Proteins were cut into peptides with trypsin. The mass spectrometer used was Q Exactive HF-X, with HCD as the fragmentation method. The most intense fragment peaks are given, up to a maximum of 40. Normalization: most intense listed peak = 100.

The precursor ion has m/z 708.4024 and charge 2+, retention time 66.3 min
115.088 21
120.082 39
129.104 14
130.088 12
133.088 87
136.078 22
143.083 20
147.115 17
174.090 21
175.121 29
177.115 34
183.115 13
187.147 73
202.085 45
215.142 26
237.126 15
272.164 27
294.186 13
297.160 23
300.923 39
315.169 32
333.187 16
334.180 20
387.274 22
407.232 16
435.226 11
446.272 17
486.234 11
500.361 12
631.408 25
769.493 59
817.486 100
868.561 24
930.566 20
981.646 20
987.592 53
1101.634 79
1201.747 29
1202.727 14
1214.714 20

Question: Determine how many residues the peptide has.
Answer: The peptide has 12 residues.

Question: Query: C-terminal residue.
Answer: Arginine, i.e. R.

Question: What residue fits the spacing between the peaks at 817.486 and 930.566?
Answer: A difference of 113.080 is observed; it matches leucine or isoleucine (L/I), residue mass 113.084.

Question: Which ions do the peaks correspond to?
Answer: 175.121 y1 +R, 387.274 y3 +LV, 500.361 y4 +I, 631.408 y5 +M, 817.486 y6 +W, 930.566 y7 +I, 987.592 y8 +G, 1101.634 y9 +N, 1214.714 y10 +L, 202.085 b2 +NS, 315.169 b3 +L, 486.234 b5 +NG, 297.160 b3-H2O, 174.090 a2

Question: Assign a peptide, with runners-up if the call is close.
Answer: NSLNGIWMILVR 0.99

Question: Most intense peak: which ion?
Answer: It is y6 at m/z 817.486: the last 6 residues (WMILVR), charge 1+.

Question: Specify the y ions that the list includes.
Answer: y1, y3, y4, y5, y6, y7, y8, y9 and y10.

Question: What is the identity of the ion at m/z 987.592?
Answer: Ion: y8. m/z: 987.592. Corresponds to the last 8 residues (GIWMILVR), charge 1+.

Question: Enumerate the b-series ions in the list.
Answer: b2, b3 and b5.